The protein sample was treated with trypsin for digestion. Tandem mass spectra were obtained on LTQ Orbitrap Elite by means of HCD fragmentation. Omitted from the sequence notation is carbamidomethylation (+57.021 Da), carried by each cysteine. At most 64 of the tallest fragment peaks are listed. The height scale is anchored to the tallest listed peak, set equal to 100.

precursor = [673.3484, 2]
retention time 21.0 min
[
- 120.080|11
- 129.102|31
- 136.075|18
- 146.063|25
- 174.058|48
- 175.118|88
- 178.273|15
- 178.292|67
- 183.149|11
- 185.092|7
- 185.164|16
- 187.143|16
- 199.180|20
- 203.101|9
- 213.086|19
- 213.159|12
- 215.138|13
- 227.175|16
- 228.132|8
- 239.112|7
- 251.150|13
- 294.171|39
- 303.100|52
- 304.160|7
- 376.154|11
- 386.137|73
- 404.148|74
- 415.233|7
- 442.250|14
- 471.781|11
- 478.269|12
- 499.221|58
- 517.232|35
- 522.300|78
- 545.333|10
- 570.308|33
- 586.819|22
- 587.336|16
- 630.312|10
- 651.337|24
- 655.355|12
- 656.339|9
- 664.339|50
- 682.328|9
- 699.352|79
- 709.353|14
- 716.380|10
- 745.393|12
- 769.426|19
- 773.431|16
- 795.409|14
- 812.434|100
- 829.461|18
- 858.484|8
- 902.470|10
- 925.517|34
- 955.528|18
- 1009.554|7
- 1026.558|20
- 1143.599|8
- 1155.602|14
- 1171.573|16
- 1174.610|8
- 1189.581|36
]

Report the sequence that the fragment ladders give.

The precursor at m/z 673.3484 with charge 2+ has a neutral mass of 1344.682 Da.

y-ion series, C-terminus onward, starting at 19.018 (water plus a proton):
y1 175.118: +156.100 = R
y(n) 587.336: +412.218 = residues not identified by this step
y(n) 716.380: +129.044 = E
y(n) 829.461: +113.081 = L/I
The last y ion falls 516.23 short of MH+, which corresponds to residues not identified by this step

We read the b series from the N-terminus, starting from a proton (1.007):
b1 174.058: +173.051 = M with the terminal +42.01
b2 303.100: +129.042 = E
b3 404.148: +101.048 = T
b4 517.232: +113.084 = L/I
b5 630.312: +113.080 = L/I
b(n) 1171.573: +541.261 = residues not identified by this step
Last b -> MH+ - H2O (whole peptide): 156.11 = R

Together the steps give (ac)-METLLE<gap 412.218>R, with each open stretch written as its mass. Any L could be I.

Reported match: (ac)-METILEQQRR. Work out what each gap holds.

Gap 412.218 -> QQR (412.218)
Calculated mass 1344.682 Da; observed 1344.682 Da.

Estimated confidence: confident
Peak labels: y1+ at 175.118 | y4+ at 587.336 | y5+ at 716.380 | y6+ at 829.461 | y6++ at 415.233 | y7++ at 471.781 | y8++ at 522.300 | y9++ at 586.819 | b1+ at 174.058 | b2+ at 303.100 | b3+ at 404.148 | b4+ at 517.232 | b5+ at 630.312 | b9+ at 1171.573 | y3-NH3+ at 442.250 | y4-NH3+ at 570.308 | y5-NH3+ at 699.352 | y6-NH3+ at 812.434 | y7-NH3+ at 925.517 | y8-NH3+ at 1026.558 | y9-NH3+ at 1155.602 | b3-H2O+ at 386.137 | b4-H2O+ at 499.221 | a1+ at 146.063 | a3+ at 376.154 | precursor-H2O++ at 664.339 | int TI-CO at 187.143 | int IL-CO at 199.180 | int TI at 215.138 | int IL at 227.175